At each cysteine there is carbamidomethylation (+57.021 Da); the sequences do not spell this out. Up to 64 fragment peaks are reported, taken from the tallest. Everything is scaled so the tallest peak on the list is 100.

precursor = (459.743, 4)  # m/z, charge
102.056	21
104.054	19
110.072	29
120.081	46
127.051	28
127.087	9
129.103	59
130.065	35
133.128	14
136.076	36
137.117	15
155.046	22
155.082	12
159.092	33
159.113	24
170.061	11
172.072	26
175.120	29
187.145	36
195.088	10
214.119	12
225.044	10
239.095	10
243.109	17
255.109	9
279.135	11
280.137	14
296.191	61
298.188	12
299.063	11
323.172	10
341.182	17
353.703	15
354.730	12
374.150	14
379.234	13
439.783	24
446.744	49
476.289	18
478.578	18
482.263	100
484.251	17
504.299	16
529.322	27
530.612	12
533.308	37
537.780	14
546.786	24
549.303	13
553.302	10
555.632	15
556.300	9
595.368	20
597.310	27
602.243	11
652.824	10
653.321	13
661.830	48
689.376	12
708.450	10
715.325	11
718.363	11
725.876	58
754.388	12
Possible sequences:
* GNTIKETEAWDFLRR (prob. 99%)
PTMs: none | Elemental formula: C81H126N24O25 | Share of listed intensity explained: 46% | Protein: Non-structural maintenance of chromosomes element 3 homolog (NSMCE3, Q96MG7) | Stretches of unproven order: G1-N2, T3-I4, F12-R14
Labelled peaks:
mz,ion
102.056,Imm-E
120.081,Imm-F
155.046,b2-NH3
159.092,Imm-W
172.072,b2
175.120,y1
255.109,b3-H2O
296.191,y4²⁺
353.703,y5²⁺
446.744,y6²⁺
482.263,y7²⁺
484.251,y11³⁺
537.780,y8-H2O²⁺
546.786,y8²⁺
555.632,y13³⁺
597.310,y9²⁺
652.824,y10-H2O²⁺
653.321,y10-NH3²⁺
661.830,y10²⁺
689.376,y5-NH3
725.876,y11²⁺

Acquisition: The biological material was derived from Homo sapiens. The sample: extract: whole proteome; method: triplex SILAC (light/medium/heavy), basic reversed-phase fractionation, Q Exactive; silac mix: light DMSO, medium lenalidomide 1 uM, heavy lenalidomide 10 uM; fraction: 12. The enzyme used for digestion was trypsin. The spectra were recorded with HCD fragmentation.